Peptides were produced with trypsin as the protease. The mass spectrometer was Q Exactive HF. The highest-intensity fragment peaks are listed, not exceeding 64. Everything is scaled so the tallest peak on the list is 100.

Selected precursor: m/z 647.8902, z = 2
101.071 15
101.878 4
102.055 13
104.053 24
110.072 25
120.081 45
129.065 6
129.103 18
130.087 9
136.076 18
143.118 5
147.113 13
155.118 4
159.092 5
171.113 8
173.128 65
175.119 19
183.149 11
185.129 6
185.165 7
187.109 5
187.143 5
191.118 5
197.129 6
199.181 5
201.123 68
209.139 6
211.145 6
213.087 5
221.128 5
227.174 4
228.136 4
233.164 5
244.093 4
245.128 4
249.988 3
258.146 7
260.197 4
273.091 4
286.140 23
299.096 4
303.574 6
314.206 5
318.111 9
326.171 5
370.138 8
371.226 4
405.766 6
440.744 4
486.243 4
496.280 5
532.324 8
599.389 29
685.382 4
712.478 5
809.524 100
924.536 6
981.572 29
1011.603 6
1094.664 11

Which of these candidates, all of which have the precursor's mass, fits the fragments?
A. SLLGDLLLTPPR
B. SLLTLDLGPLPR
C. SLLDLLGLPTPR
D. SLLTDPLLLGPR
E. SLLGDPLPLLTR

E
Matched ions (b and y): 8 for A, 5 for B, 5 for C, 5 for D and 10 for E.

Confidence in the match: confident
Assignments:
- y(1), 175.119
- y(5), 599.389
- y(6), 712.478
- y(7), 809.524
- y(8), 924.536
- y(9), 981.572
- y(10), 1094.664
- b(2), 201.123
- b(3), 314.206
- b(4), 371.226
- a(2), 173.128
- int LG-CO, 143.118
- int LG, 171.113
- int PL-CO, 183.149
- int LL-CO, 199.181
- int PL, 211.145
- int DP, 213.087
- int LL, 227.174
- int LGD, 286.140
- int DPL, 326.171